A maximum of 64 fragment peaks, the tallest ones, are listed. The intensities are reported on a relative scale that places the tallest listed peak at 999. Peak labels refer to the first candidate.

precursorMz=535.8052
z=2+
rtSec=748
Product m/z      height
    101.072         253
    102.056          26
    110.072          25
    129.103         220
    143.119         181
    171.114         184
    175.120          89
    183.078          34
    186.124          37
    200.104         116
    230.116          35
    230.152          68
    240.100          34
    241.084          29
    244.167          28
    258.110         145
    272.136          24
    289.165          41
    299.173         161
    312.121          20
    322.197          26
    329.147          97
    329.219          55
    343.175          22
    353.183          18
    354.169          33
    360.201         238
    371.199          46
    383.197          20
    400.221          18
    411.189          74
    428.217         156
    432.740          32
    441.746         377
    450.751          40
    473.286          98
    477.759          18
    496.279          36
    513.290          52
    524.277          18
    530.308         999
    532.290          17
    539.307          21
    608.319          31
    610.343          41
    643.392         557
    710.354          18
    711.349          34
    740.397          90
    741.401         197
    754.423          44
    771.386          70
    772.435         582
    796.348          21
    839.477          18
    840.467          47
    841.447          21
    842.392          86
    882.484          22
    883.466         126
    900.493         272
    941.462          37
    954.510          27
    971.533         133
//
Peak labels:
y1 +R	175.120
y2 +N	289.165
y3 +A	360.201
y4 +I	473.286
y5 +G	530.308
y6 +I	643.392
y6^2	322.197
y7 +E	772.435
y8 +Q	900.493
y8^2	450.751
y9 +A	971.533
b2 +VA	171.114
b3 +Q	299.173
b4 +E	428.217
y2-17	272.136
y3-17	343.175
y7-18	754.423
y8-18	882.484
y8-17	883.466
y8-18^2	441.746
y9-17	954.510
y9-17^2	477.759
b4-17	411.189
b5-17	524.277
a2	143.119
a4	400.221
internal-AQ	200.104
internal-QE-28	230.116
internal-QE-18	240.100
internal-QE	258.110
internal-AQE	329.147
immonium Q	101.072
immonium E	102.056
Proposed peptides:
- VAQEIGIANR [99%]
PTMs: none; Calculated monoisotopic mass: 1069.5880 Da; Precursor error: +7.3 ppm; Explained intensity: 78%; Bonds covered: 9 of 9; Observed mass: 1069.596 Da; Residues the ladder does not order: none

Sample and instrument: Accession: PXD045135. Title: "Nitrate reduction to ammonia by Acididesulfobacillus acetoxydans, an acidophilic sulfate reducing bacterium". This sample is of Acididesulfobacillus acetoxydans origin. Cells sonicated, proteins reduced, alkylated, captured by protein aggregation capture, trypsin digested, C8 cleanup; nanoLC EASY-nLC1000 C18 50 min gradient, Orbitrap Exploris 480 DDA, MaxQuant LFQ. Conditions of this sample: strain: DSM 29876; material: cells; medium: anoxic basal medium with glycerol and yeast extract; time: mid-exponential phase; treatment: nitrate as electron acceptor (20 mM nitrate). Protease: trypsin. Acquisition: HCD on Orbitrap Exploris 480.